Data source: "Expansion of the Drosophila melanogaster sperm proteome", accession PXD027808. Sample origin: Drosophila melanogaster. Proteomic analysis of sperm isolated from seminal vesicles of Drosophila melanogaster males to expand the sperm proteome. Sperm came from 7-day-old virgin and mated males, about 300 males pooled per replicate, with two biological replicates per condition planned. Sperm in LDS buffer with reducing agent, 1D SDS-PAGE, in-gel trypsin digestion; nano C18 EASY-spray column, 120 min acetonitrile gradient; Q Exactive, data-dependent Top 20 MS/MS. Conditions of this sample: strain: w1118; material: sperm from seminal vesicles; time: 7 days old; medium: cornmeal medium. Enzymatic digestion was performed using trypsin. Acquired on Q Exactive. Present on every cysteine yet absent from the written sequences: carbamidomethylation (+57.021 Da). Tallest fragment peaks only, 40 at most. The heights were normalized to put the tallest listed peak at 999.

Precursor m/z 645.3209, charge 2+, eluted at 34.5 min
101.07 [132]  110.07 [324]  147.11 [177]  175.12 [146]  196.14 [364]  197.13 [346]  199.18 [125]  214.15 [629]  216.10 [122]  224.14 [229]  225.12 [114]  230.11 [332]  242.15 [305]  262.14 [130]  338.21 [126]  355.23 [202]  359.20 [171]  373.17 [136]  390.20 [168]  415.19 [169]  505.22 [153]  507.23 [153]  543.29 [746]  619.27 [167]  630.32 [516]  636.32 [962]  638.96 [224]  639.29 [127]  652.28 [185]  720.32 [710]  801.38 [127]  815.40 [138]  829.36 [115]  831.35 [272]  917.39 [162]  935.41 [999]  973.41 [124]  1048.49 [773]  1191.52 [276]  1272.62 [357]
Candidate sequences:
- QLLSQTNDQDK (confidence 0.99)
PTMs: none
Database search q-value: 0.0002
Protein's organism: Drosophila melanogaster
Neutral mass: 1288.627 Da
Order not shown by the fragments: Q1-L2, S4-Q5
Peak assignments: a1+ 101.07; y1+ 147.11; a2+ 214.15; SQ internal 216.10; b2-H2O+ 224.14; b2-NH3+ 225.12; QT internal 230.11; b2+ 242.15; y2+ 262.14; b3-NH3+ 338.21; b3+ 355.23; y3-NH3+ 373.17; y3+ 390.20; y4+ 505.22; y5+ 619.27; p-H2O++ 636.32; y6+ 720.32; y7-NH3+ 831.35; y8-H2O+ 917.39; y8+ 935.41; y9+ 1048.49